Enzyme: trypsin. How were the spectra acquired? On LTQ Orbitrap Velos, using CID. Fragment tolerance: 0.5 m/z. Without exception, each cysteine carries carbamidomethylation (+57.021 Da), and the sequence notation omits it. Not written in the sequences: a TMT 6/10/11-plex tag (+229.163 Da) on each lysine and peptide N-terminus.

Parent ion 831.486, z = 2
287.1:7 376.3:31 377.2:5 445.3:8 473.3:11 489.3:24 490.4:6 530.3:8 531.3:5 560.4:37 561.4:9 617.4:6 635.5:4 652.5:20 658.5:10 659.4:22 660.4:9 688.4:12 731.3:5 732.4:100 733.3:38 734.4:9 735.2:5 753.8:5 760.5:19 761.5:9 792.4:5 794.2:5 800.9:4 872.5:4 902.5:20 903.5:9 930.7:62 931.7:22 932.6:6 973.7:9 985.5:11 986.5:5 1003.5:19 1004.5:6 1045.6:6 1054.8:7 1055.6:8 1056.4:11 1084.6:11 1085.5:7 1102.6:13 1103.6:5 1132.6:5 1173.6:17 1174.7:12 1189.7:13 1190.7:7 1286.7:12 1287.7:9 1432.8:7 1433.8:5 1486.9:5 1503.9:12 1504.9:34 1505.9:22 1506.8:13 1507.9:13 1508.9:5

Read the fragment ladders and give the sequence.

Precursor m/z = 831.486, charge = 2+, neutral mass = 1660.957 Da.

y ladder, read from the C-terminal end, beginning with water plus a proton (19.018):
y1 376.3: +357.3 = K(+229.16)
y2 489.3: +113.0 = L/I
y3 560.4: +71.1 = A
y4 659.4: +99.0 = V
y5 760.5: +101.1 = T
y7 930.7: +170.2 = a gap (could be A + V, or G + L/I, in either order)
y8 1045.6: +114.9 = D
y9 1132.6: +87.0 = S
y10 1189.7: +57.1 = G
From the final y ion to the whole peptide (MH+): 472.3 = a gap (could be D + Q, or E + N, or G + W, or R + S, after taking off the terminal +229.16, in either order)

b ladder (N-terminus first), start = proton (1.007):
b1 287.1: +286.1 = G with the terminal +229.16
b2 473.3: +186.2 = W
b3 530.3: +57.0 = G
b4 617.4: +87.1 = S
b5 732.4: +115.0 = D
b7 902.5: +170.1 = a gap (could be A + V, or G + L/I, in either order)
b8 1003.5: +101.0 = T
b9 1102.6: +99.1 = V
b10 1173.6: +71.0 = A
b11 1286.7: +113.1 = L/I
Delta mass, final b ion to full peptide (MH+ minus water): 357.3 = K(+229.16)

The steps fix GWGSD<170.1>TVALK, where a mass stands for residues that they leave open. L = Leu or Ile.

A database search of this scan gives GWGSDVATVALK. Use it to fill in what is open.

170.1 = VA (calculated 170.106)
Calculated mass 1660.955 Da; observed 1660.957 Da.

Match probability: 99%
Fragment annotation:
287.1 → b1
376.3 → y1
377.2 → y1+i
445.3 → a2
473.3 → b2
489.3 → y2
490.4 → y2+i
530.3 → b3
560.4 → y3
561.4 → y3+i
617.4 → b4
659.4 → y4
660.4 → y4+i
688.4 → y11^2
732.4 → b5
733.3 → b5+i
760.5 → y5
761.5 → y5+i
902.5 → b7
903.5 → b7+i
930.7 → y7
931.7 → y7+i
985.5 → b8-18
986.5 → b8-18+i
1003.5 → b8
1004.5 → b8+i
1045.6 → y8
1084.6 → b9-18
1085.5 → b9-18+i
1102.6 → b9
1103.6 → b9+i
1132.6 → y9
1173.6 → b10
1174.7 → b10+i
1189.7 → y10
1190.7 → y10+i
1286.7 → b11
1287.7 → b11+i